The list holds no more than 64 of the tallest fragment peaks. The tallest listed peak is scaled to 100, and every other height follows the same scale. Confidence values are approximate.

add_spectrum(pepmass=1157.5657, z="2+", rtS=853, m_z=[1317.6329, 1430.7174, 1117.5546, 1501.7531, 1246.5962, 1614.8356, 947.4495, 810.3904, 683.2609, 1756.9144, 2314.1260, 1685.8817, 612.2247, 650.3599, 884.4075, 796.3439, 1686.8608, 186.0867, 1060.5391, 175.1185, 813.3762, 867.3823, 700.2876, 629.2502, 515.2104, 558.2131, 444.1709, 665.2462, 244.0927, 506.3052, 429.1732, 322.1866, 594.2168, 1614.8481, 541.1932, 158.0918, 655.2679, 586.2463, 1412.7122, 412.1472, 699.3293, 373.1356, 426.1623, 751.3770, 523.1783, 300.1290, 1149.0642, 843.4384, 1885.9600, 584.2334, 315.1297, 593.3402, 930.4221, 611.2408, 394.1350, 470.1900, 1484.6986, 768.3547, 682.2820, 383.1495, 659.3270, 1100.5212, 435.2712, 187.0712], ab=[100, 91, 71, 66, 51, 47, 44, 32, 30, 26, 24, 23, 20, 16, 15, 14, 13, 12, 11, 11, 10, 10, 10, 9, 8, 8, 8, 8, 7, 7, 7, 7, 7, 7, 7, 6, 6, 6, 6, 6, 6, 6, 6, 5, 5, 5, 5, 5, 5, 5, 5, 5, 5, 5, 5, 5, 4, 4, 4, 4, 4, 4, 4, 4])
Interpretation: NAGGEEAALALAEGLHC(cam)GSALFR, probability 99%
Theoretical neutral mass: 2313.1172 Da; Precursor mass error: -0.1 ppm; Backbone bonds with an ion: 20 of 22; Stretches of unproven order: N1-A2
Interpreted peaks: {"a2": 158.0918, "y1": 175.1185, "b2": 186.0867, "GE internal": 187.0712, "GGE internal": 244.0927, "b4": 300.1290, "AGGE internal": 315.1297, "y2": 322.1866, "GGEE internal": 373.1356, "b5-NH3": 412.1472, "b5": 429.1732, "y3": 435.2712, "y4": 506.3052, "b6-NH3": 541.1932, "b6": 558.2131, "y5": 593.3402, "b7-H2O": 611.2408, "b7-NH3": 612.2247, "b7": 629.2502, "y6": 650.3599, "y12^2+": 659.3270, "b8-H2O": 682.2820, "b8-NH3": 683.2609, "b8": 700.2876, "y14^2+": 751.3770, "b9-NH3": 796.3439, "y7": 810.3904, "b9": 813.3762, "y16^2+": 843.4384, "b10-NH3": 867.3823, "b10": 884.4075, "y8-NH3": 930.4221, "y8": 947.4495, "y9": 1060.5391, "y10-NH3": 1100.5212, "y10": 1117.5546, "y11": 1246.5962, "y12": 1317.6329, "y13-H2O": 1412.7122, "y13": 1430.7174, "y14": 1501.7531, "y15": 1614.8481, "y16": 1685.8817, "y17": 1756.9144, "y18": 1885.9600, "parent": 2314.1260}

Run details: The digest was prepared with trypsin. Instrument used: Orbitrap Fusion Lumos.